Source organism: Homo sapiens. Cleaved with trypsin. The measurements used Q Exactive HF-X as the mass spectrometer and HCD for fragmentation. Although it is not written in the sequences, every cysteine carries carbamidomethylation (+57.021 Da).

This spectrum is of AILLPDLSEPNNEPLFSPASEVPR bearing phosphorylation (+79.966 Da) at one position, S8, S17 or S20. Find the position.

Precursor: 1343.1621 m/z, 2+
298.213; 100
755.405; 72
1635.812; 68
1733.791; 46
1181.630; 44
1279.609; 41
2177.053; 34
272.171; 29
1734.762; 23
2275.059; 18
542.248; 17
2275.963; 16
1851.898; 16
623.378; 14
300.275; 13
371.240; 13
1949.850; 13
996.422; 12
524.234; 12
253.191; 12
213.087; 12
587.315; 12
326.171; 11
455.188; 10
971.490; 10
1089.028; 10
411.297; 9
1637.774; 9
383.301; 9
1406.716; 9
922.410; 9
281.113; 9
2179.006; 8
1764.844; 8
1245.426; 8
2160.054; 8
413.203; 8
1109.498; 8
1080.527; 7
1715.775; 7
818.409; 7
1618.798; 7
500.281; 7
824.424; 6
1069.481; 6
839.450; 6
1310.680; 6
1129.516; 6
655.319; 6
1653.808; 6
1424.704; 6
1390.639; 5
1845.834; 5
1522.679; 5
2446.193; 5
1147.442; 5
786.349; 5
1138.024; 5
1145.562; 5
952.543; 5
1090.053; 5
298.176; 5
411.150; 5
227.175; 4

AILLPDLSEPNNEPLFS(+79.97)PASEVPR, with S17 as the site. y5 at 587.315 and y7 at 755.405 will fit S17 but will not fit S20. For y11 at 1279.609, b13 at 1406.716 and y15 at 1733.791, S17 gives a match and placement on S8 gives none.

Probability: 99%
Annotated peaks: {"272.171": "y2", "371.240": "y3", "500.281": "y4", "587.315": "y5", "755.405": "y7", "922.410": "y8", "1069.481": "y9", "1279.609": "y11", "1522.679": "y13", "1733.791": "y15", "1949.850": "y17", "2275.059": "y20", "1138.024": "y20^2", "298.213": "b3", "411.297": "b4", "623.378": "b6", "952.543": "b9", "1406.716": "b13", "824.424": "y8-H3PO4", "971.490": "y9-H3PO4", "1181.630": "y11-H3PO4", "1310.680": "y12-H3PO4", "1390.639": "y12-H2O", "1424.704": "y13-H3PO4", "1635.812": "y15-H3PO4", "1715.775": "y15-H2O", "818.409": "y15-H3PO4^2", "1764.844": "y16-H3PO4", "1851.898": "y17-H3PO4", "2177.053": "y20-H3PO4", "1089.028": "y20-H3PO4^2", "1129.516": "y20-NH3^2", "1145.562": "y21-H3PO4^2", "383.301": "a4", "213.087": "PD internal", "227.175": "IL internal", "326.171": "LPD internal", "413.203": "PDLS internal", "455.188": "EPNN internal", "542.248": "PDLSE internal"}